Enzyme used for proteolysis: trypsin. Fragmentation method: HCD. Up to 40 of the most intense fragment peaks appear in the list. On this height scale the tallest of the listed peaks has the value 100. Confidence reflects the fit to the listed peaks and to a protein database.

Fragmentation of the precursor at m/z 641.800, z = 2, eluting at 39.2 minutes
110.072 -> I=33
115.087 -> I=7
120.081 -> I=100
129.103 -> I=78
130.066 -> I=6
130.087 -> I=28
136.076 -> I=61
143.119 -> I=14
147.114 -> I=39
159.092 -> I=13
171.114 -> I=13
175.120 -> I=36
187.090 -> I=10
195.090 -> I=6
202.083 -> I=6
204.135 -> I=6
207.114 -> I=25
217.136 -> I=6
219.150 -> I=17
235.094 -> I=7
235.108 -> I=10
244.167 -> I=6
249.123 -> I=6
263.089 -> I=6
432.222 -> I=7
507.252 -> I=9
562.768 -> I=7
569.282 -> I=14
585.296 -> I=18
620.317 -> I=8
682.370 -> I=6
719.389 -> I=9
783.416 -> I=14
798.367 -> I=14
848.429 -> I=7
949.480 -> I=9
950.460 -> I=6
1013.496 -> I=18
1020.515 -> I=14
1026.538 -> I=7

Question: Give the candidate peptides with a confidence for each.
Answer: MMATEVTASWR
Confidence: secure

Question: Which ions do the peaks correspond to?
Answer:
m/z 175.120: y1
m/z 1020.515: y9
m/z 159.092: imm. W
m/z 949.480: y8
m/z 719.389: y6
m/z 620.317: y5
m/z 848.429: y7
m/z 235.094: a2
m/z 263.089: b2

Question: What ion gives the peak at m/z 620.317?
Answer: The peak at m/z 620.317 is assigned to y5, which represents the last 5 residues (TASWR), charge 1+.